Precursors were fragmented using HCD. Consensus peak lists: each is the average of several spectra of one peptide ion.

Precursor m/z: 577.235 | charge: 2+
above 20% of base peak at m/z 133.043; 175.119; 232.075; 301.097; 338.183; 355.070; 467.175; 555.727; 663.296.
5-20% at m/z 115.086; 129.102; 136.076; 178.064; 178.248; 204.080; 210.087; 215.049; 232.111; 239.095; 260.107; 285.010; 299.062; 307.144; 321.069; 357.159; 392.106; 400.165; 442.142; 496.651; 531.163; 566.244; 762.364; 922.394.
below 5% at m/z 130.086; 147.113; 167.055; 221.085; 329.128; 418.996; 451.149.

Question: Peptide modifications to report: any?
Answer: Yes, this peptide has carbamidomethylation on C2, carbamidomethylation on C3, carbamidomethylation on C7 and carbamidomethylation on C8.

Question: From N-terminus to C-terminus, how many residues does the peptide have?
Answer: Length: 9 residues.

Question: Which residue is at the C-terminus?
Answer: K, that is, lysine.

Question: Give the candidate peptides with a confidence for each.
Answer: AC(cam)C(cam)VPVC(cam)C(cam)K
How sure: 0.99

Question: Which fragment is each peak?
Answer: 147.11 y1 | 307.14 y2 | 467.18 y3 | 566.24 y4 | 663.30 y5 | 762.36 y6 | 922.39 y7 | 232.08 b2 | 392.11 b3 | 129.10 y1-H2O | 130.09 y1-NH3 | 204.08 a2 | 232.11 int(C(cam)V-CO) | 260.11 int(C(cam)V) | 321.07 int(C(cam)C(cam)) | 357.16 int(C(cam)VP) | 133.04 Imm-C(cam)